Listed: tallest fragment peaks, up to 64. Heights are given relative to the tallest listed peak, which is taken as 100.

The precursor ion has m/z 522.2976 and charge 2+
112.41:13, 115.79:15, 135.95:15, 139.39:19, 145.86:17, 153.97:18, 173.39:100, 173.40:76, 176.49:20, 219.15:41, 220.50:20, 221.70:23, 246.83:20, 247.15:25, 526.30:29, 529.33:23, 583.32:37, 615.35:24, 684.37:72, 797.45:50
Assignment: VFLTGPPGAGK [very high]
PTMs: none | Calculated mass: 1042.5811 Da | Error: -0.5 ppm | Share of listed intensity explained: 42% | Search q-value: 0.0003 | Species: Ferrimicrobium acidiphilum | Cleavage: one end was not made by the enzyme | Order not fixed by the main ion series: V1-F2, P7-K11
Annotation: 219.15: a2; 247.15: b2; 526.30: y6; 583.32: y7; 615.35: b6; 684.37: y8; 797.45: y9

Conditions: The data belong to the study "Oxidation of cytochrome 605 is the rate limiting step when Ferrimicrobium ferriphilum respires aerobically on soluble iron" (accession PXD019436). In terms of species, the sample is from Ferrimicrobium acidiphilum DSM 19497. Sample details: run type: fraction series; strain: DSM 19497; material: cells; fraction: basic reverse phase fraction 12. Protein digestion was performed with trypsin. Acquired on Orbitrap Fusion with HCD.